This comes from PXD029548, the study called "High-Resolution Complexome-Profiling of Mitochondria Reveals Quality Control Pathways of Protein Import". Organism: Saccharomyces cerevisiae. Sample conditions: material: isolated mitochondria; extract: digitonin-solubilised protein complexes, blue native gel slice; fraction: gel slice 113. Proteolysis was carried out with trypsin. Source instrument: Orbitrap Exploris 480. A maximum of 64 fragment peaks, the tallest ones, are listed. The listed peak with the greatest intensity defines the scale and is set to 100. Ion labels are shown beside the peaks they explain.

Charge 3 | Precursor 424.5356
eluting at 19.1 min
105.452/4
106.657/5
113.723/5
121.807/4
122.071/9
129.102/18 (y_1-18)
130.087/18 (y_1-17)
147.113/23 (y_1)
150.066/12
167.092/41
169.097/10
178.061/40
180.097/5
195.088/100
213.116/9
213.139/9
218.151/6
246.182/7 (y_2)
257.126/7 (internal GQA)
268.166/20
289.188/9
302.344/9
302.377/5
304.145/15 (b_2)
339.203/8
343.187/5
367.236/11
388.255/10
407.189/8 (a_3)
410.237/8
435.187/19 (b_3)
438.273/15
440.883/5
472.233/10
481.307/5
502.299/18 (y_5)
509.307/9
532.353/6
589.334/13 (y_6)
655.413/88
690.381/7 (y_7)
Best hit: RM[Oxidation]MM[Oxidation]TSGQAVK, probability 0.90 or RMM[Oxidation]M[Oxidation]TSGQAVK, probability 0.05
Too few site-determining ions to place the modification firmly.
Modified residues: oxidation on M2 and oxidation on M4; Molecular formula: C49H90N16O17S3; Calculated monoisotopic mass: 1270.5832 Da; Stretches of unproven order: R1-M2, G7-A9